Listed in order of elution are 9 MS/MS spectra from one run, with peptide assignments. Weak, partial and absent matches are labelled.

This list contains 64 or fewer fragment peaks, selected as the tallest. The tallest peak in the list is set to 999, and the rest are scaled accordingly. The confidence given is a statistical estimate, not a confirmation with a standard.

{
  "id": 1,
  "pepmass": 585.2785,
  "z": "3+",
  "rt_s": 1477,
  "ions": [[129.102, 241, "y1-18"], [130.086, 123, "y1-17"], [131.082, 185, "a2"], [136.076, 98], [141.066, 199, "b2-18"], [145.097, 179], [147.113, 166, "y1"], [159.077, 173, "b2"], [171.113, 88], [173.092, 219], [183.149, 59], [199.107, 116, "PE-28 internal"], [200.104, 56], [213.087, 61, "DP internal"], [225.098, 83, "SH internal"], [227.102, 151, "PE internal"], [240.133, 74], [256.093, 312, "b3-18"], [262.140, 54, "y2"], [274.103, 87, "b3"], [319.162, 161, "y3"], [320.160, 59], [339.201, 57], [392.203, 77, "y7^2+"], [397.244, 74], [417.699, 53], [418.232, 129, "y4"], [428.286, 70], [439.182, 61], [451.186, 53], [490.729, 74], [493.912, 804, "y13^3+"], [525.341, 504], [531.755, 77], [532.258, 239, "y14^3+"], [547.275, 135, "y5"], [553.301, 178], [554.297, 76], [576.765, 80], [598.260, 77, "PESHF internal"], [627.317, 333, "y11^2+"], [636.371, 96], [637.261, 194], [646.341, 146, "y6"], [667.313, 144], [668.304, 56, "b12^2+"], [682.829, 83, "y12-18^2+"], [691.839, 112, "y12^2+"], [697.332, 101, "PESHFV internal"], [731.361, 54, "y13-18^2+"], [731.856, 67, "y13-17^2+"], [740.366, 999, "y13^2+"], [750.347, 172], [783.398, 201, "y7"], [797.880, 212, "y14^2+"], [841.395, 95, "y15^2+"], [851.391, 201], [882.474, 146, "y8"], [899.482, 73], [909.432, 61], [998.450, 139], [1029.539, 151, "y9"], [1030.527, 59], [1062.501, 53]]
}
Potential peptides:
#1 ASDPESHFVHVEVGDK picked at isotope +1: very strong
Calculated mass: 1751.8115 Da; Share of listed intensity explained: 65%; Protein match: Thioredoxin domain-containing protein 17 (PSYICH_LOCUS2595, A0A9P0CLM7); Residues: 60-75; Precursor neutral mass: 1752.814 Da (M+1 peak); Residues whose order the peaks leave open: S6-H7

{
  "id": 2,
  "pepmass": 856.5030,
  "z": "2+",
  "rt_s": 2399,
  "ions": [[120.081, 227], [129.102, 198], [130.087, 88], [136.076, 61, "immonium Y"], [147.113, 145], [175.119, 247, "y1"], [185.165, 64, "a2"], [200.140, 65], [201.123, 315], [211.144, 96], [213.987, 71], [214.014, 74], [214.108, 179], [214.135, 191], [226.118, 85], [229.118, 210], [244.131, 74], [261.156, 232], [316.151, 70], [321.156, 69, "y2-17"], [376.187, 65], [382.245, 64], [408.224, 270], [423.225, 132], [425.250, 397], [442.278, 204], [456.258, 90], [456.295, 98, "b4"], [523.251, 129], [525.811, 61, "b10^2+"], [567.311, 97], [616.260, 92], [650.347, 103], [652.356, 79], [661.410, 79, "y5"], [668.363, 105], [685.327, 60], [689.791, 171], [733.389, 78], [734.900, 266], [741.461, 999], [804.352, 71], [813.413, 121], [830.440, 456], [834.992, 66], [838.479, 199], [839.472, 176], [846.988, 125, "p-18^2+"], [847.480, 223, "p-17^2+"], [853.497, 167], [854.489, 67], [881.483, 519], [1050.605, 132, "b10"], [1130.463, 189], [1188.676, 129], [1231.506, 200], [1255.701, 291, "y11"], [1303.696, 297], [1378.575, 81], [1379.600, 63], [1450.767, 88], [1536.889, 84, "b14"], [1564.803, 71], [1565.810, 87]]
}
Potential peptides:
#1 VLSRPNAAQLPIIYR picked at isotope +1: very weak
Precursor neutral mass: 1710.991 Da (M+1 peak)

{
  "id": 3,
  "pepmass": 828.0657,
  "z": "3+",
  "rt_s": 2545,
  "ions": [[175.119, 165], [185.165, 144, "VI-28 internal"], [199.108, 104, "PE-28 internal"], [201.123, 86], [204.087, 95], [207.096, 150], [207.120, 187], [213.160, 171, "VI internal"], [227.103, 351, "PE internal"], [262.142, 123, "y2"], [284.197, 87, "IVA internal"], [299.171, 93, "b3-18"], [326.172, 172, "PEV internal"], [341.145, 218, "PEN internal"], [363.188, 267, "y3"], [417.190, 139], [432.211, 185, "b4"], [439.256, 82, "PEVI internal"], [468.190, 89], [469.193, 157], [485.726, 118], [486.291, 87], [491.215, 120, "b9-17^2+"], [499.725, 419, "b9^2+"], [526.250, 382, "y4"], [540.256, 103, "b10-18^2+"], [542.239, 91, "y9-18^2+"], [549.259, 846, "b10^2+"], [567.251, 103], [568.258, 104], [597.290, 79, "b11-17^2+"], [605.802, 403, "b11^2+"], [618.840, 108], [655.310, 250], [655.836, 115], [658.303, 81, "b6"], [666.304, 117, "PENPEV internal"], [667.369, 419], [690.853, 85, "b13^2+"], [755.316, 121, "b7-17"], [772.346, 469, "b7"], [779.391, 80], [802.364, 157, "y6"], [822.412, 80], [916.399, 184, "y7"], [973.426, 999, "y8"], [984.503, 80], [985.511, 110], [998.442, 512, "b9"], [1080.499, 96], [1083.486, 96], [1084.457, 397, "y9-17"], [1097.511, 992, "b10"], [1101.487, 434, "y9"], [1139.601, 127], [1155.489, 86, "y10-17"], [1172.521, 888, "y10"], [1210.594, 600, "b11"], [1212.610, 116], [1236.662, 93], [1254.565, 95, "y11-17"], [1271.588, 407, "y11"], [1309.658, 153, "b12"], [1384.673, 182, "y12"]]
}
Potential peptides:
#1 KTSDPENPEVIVAQGNFEYTDK picked at isotope +1: very strong
Calculated mass: 2480.1707 Da; Share of listed intensity explained: 78%; Protein match: Uncharacterized protein (PSYICH_LOCUS5827, A0A9P0CQN0); Residues: 61-82; Precursor neutral mass: 2481.175 Da (M+1 peak); Residues whose order the peaks leave open: K1-D4, P5-E6, P8-E9, F17-E18, D21-K22

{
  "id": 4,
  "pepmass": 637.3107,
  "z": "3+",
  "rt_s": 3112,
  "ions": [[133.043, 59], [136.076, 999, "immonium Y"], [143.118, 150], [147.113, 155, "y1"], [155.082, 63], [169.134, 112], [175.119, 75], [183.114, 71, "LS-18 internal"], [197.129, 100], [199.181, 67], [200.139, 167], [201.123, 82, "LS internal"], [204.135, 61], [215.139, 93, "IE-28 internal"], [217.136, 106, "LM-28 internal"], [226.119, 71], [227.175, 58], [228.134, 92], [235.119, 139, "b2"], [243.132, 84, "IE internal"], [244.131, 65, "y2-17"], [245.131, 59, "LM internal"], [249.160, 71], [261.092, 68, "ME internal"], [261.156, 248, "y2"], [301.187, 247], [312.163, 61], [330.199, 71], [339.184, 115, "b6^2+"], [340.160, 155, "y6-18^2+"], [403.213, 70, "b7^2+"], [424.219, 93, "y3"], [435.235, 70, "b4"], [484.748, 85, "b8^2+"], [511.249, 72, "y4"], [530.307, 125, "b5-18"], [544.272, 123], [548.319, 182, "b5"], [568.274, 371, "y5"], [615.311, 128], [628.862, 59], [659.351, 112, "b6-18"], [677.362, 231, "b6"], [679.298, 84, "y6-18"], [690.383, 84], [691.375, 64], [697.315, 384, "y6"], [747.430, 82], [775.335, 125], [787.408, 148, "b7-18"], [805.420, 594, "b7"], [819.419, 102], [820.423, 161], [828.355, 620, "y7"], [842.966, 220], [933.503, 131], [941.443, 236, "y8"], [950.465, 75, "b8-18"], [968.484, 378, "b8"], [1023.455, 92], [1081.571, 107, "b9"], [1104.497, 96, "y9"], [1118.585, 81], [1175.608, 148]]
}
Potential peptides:
#1 HPLSIEQYLMEGSYNK picked at isotope +1: very strong
Calculated mass: 1907.9087 Da; Share of listed intensity explained: 68%; Protein match: 26S proteasome non-ATPase regulatory subunit 8 (PSYICH_LOCUS3284, A0A9P0G6P7); Residues: 144-159; Precursor neutral mass: 1908.910 Da (M+1 peak); Residues whose order the peaks leave open: H1-P2, L3-S4

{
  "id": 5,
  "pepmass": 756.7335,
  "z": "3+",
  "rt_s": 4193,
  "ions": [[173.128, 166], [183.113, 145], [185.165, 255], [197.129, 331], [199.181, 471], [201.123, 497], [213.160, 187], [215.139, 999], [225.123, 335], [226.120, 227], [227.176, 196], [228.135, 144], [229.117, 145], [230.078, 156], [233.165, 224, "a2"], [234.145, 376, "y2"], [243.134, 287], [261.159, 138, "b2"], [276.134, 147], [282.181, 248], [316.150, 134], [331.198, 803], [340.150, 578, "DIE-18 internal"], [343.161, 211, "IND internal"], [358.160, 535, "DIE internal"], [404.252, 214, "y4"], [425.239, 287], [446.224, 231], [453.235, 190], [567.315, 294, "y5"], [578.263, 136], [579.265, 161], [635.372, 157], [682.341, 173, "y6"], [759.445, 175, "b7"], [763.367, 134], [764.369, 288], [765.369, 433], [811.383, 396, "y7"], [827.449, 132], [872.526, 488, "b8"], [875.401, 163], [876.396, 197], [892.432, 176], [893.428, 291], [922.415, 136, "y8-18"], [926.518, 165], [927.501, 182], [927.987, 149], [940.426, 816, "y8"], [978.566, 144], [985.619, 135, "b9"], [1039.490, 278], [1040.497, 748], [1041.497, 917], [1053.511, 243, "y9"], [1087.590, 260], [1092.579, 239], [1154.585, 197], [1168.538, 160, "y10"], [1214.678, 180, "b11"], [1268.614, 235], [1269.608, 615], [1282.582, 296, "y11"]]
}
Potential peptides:
#1 LFKPSVSLINDIEEDYGLSK picked at isotope +1: very strong
Calculated mass: 2266.1733 Da; Share of listed intensity explained: 31%; Protein match: Uncharacterized protein (PSYICH_LOCUS366, A0A9P0G6K5); Residues: 2260-2279; Precursor neutral mass: 2267.179 Da (M+1 peak); Residues whose order the peaks leave open: L1-F2, K3-S7, G17-L18, S19-K20

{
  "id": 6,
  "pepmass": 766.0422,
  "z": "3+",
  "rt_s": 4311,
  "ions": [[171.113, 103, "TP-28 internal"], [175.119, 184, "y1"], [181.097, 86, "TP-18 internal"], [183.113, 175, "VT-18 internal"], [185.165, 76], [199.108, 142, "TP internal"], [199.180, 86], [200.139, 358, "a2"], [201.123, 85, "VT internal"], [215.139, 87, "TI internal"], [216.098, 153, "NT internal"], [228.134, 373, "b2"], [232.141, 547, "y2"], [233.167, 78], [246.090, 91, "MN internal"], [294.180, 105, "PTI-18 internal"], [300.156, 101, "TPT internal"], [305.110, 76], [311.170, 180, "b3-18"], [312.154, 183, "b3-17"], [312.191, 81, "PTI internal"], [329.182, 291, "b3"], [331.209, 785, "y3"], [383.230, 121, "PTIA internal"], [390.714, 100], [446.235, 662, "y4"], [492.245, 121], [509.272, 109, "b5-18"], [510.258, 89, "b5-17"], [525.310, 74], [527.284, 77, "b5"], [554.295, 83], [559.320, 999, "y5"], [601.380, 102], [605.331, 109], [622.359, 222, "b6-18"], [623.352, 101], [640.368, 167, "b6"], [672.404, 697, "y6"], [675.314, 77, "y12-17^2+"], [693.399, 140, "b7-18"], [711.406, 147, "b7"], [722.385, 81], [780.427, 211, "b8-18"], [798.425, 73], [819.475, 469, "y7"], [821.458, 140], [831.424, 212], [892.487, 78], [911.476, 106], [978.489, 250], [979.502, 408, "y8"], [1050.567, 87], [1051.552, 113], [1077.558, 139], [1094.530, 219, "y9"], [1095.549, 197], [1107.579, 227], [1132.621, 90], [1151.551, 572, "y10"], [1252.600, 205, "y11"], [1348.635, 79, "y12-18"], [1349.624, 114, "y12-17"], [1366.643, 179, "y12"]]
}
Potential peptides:
#1 QVTPTIASMNTGDC(cam)FILDVGR picked at isotope +1: very strong
Calculated mass: 2294.1035 Da; Share of listed intensity explained: 78%; Protein match: Gelsolin-like domain-containing protein (PSYICH_LOCUS4368, A0A9P0G7W8); Residues: 208-228; Precursor neutral mass: 2295.105 Da (M+1 peak); Residues whose order the peaks leave open: Q1-V2, P4-T5, S8-M9

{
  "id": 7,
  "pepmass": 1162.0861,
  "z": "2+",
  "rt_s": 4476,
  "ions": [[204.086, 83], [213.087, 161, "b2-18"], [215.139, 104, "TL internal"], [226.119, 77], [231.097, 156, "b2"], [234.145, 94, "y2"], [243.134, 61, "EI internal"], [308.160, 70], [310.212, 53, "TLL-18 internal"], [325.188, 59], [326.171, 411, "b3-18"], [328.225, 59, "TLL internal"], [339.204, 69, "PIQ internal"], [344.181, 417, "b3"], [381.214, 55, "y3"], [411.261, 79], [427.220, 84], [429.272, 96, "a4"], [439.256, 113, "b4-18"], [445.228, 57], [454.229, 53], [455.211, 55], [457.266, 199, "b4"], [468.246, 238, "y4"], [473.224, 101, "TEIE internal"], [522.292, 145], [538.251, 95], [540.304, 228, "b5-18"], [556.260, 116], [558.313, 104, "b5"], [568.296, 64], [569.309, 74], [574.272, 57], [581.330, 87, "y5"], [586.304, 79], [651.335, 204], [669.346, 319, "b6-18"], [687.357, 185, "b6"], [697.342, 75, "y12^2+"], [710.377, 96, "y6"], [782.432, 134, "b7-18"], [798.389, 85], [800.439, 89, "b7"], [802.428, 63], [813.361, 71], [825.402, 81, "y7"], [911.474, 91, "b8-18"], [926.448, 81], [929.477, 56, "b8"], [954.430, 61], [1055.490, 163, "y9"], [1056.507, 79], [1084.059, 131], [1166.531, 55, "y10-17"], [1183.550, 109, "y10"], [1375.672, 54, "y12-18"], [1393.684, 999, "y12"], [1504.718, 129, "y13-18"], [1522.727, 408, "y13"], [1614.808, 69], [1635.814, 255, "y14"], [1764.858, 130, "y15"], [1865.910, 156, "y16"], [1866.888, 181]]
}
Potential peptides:
#1 ETLLTEIEPIQTEDEISFSK picked at isotope +1: very strong
Calculated mass: 2321.1526 Da; Share of listed intensity explained: 74%; Protein match: Vitellogenin domain-containing protein (PSYICH_LOCUS9674, A0A9P0D1N7); Residues: 295-314; Precursor neutral mass: 2322.158 Da (M+1 peak); Residues whose order the peaks leave open: E1-T2, P9-I10, T12-E13, S19-K20

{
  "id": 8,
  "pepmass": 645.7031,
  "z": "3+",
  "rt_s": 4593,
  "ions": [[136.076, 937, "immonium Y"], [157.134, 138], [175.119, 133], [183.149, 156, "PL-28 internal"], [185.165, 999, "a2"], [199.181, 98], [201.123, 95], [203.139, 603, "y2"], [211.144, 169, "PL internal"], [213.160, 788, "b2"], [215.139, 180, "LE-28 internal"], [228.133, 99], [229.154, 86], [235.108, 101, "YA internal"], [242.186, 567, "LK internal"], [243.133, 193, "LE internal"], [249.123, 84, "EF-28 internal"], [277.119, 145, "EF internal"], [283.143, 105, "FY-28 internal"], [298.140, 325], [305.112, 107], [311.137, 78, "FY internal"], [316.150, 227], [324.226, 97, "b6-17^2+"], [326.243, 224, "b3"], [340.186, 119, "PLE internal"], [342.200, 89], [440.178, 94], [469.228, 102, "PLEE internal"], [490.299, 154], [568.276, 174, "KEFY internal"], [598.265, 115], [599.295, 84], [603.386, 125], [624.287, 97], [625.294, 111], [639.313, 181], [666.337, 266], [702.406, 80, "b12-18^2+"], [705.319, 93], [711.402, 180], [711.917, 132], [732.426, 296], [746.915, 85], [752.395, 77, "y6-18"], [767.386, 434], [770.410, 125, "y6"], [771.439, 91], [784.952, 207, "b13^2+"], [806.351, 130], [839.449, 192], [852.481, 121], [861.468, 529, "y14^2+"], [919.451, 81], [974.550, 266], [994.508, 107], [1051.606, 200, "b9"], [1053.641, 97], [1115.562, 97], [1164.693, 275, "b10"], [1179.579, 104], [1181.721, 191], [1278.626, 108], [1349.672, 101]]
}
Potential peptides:
#1 VILKPLEEELKEFYAL picked at isotope +1: strong
Calculated mass: 1933.0812 Da; Share of listed intensity explained: 57%; Protein match: Large ribosomal subunit protein uL15m (PSYICH_LOCUS8606, A0A9P0D053); Residues: 276-291; Precursor neutral mass: 1934.087 Da (M+1 peak); Residues whose order the peaks leave open: V1-I2, K4-E9, K11-F13, A15-L16

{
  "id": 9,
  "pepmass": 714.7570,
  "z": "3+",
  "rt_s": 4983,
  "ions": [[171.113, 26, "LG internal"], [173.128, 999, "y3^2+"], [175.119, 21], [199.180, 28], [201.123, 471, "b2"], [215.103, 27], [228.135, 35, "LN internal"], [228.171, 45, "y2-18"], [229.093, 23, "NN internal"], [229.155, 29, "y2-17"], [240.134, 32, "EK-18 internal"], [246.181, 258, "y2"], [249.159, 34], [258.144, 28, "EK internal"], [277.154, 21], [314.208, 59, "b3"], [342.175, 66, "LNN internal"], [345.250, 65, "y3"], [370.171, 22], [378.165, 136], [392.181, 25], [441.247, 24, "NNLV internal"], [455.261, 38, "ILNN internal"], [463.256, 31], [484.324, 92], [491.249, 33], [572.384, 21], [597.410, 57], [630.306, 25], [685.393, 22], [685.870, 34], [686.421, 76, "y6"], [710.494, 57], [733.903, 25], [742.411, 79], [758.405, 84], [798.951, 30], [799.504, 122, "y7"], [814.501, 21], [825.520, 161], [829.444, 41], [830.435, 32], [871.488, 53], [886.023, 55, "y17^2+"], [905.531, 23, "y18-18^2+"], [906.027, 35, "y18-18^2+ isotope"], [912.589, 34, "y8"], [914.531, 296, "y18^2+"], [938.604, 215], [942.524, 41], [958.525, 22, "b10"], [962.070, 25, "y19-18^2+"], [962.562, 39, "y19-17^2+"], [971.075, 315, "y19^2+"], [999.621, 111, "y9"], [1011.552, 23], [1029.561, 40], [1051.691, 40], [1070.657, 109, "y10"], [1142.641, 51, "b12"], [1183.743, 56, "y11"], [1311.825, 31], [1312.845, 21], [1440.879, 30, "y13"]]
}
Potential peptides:
#1 SILGGSSVEKIASILNNLVKV picked at isotope +1: very strong
Calculated mass: 2140.2467 Da; Share of listed intensity explained: 69%; Protein match: Fatty acid synthase (PSYICH_LOCUS15116, A0A9P0DBQ1); Residues: 2360-2380; Precursor neutral mass: 2141.249 Da (M+1 peak); Residues whose order the peaks leave open: S1-I2, G5-V8, E9-K10, N16-L18, K20-V21

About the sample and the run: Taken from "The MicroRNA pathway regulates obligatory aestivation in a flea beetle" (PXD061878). Sample organism: Psylliodes chrysocephalus. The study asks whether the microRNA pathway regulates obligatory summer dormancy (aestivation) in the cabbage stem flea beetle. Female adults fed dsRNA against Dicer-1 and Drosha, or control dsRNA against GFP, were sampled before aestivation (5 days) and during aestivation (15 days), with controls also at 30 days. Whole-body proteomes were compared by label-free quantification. Experimental condition: material: whole body, adult females (pool of 4). Digestion enzyme: trypsin. Spectra were acquired by HCD fragmentation; the instrument was Q Exactive.